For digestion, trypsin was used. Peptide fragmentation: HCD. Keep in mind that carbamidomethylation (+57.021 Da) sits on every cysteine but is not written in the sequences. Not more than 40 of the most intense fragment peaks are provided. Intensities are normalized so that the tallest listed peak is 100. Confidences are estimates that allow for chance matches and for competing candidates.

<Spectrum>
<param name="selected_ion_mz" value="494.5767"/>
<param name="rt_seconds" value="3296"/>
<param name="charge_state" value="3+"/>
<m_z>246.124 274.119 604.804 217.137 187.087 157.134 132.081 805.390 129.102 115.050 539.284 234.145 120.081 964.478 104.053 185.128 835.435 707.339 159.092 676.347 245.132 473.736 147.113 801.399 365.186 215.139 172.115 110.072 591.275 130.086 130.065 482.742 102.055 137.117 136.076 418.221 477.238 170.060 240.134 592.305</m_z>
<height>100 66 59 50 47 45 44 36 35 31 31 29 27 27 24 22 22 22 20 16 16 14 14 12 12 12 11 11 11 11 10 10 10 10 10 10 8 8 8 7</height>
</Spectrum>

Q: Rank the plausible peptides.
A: SWMLEKDNLMSK
Probability correct: 0.99

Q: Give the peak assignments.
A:
246.124  a2
274.119  b2
604.804  y10++
217.137  int(ML-CO)
129.102  y1-H2O
539.284  y9++
234.145  y2
964.478  y8
104.053  immonium M
835.435  y7
707.339  y6
159.092  immonium W
245.132  int(ML)
473.736  y8-H2O++
147.113  y1
365.186  y3
130.086  y1-NH3
482.742  y8++
102.055  immonium E
418.221  y7++

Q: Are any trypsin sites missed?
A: Total missed: 1 (after K6).

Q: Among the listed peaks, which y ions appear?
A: y1, y2, y3, y6, y7, y8, y9 and y10.

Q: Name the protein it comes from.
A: Coiled-coil domain-containing protein 77 (CCDC77, Q9BR77), residues 302 to 313.